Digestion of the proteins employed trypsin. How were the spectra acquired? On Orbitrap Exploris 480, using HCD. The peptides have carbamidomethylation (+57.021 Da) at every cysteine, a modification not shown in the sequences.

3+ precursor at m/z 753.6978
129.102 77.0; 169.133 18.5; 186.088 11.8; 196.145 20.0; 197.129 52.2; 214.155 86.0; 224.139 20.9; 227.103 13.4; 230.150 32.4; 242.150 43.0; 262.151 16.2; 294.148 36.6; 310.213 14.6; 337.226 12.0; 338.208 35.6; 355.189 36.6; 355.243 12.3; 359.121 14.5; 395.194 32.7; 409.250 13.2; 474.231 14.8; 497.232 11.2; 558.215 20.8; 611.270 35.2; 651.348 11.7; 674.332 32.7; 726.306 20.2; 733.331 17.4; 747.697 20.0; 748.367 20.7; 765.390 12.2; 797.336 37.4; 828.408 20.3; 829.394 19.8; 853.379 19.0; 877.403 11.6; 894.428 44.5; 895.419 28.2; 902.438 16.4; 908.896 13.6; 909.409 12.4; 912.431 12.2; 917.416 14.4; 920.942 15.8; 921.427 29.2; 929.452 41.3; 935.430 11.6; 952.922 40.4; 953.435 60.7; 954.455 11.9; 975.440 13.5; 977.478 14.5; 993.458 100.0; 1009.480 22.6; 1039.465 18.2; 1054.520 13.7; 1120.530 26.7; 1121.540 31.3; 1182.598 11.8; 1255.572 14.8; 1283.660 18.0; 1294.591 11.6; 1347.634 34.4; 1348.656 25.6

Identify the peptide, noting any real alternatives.
QLIAQDNEPEKPVADSETKM[Oxidation]
Estimated probability: 99%

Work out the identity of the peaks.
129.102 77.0 ?; 169.133 18.5 int. PV-CO; 186.088 11.8 ?; 196.145 20.0 ?; 197.129 52.2 int. PV; 214.155 86.0 a2; 224.139 20.9 b2-H2O; 227.103 13.4 int. EP; 230.150 32.4 y2-CH4SO; 242.150 43.0 b2; 262.151 16.2 ?; 294.148 36.6 y2; 310.213 14.6 ?; 337.226 12.0 b3-H2O; 338.208 35.6 b3-NH3; 355.189 36.6 ?; 355.243 12.3 ?; 359.121 14.5 int. DNE; 395.194 32.7 y3; 409.250 13.2 b4-NH3; 474.231 14.8 ?; 497.232 11.2 y9++; 558.215 20.8 ?; 611.270 35.2 y5; 651.348 11.7 b6-H2O; 674.332 32.7 y12++; 726.306 20.2 y6; 733.331 17.4 y7-CH4SO; 747.697 20.0 prec-H2O+++; 748.367 20.7 ?; 765.390 12.2 b7-H2O; 797.336 37.4 y7; 828.408 20.3 ?; 829.394 19.8 ?; 853.379 19.0 y15++; 877.403 11.6 ?; 894.428 44.5 b8-H2O; 895.419 28.2 b8-NH3; 902.438 16.4 ?; 908.896 13.6 y16-NH3++; 909.409 12.4 ?; 912.431 12.2 b8; 917.416 14.4 y16++; 920.942 15.8 ?; 921.427 29.2 ?; 929.452 41.3 y9-CH4SO; 935.430 11.6 ?; 952.922 40.4 y17++; 953.435 60.7 ?; 954.455 11.9 ?; 975.440 13.5 y9-H2O; 977.478 14.5 ?; 993.458 100.0 y9; 1009.480 22.6 b9; 1039.465 18.2 ?; 1054.520 13.7 ?; 1120.530 26.7 b10-H2O; 1121.540 31.3 y10; 1182.598 11.8 ?; 1255.572 14.8 ?; 1283.660 18.0 ?; 1294.591 11.6 ?; 1347.634 34.4 y12; 1348.656 25.6 ?

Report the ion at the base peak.
Ion: y9. m/z: 993.458. Corresponds to the last 9 residues (PVADSETKM), charge 1+.